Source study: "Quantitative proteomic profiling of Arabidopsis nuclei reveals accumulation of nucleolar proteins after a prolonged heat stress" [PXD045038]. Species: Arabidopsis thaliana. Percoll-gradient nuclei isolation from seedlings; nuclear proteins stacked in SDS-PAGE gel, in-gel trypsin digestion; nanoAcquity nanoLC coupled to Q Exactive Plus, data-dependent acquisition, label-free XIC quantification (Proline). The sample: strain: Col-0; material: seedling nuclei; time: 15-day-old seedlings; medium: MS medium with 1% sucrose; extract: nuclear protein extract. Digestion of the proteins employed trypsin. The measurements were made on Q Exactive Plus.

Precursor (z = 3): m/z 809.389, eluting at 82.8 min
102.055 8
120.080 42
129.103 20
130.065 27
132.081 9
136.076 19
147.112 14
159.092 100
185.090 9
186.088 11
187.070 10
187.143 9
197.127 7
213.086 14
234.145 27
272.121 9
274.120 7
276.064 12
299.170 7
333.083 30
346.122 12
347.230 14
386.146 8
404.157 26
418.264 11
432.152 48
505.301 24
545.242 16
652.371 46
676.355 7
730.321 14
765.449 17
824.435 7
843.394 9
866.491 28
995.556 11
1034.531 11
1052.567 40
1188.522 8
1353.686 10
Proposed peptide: C[Carbamidomethyl]DGVIGQLTEDWGETLFSALSK, 99%
Formula: C106H164N26O37S | Theoretical neutral mass: 2425.1471 Da | Intensity explained: 83% | Precursor neutral mass: 2425.145 Da
Fragment annotation:
ion	m/z
imm E	102.055
imm F	120.080
y1-H2O	129.103
y1	147.112
imm W	159.092
int. GQ	186.088
int. GE	187.070
y2	234.145
b2	276.064
int. IGQ	299.170
b3	333.083
int. TED	346.122
y3	347.230
a4	404.157
y4	418.264
b4	432.152
y5	505.301
b5	545.242
y6	652.371
b7	730.321
y7	765.449
b8	843.394
y8	866.491
y9	995.556
y10-H2O	1034.531
y10	1052.567
b11	1188.522
y12	1353.686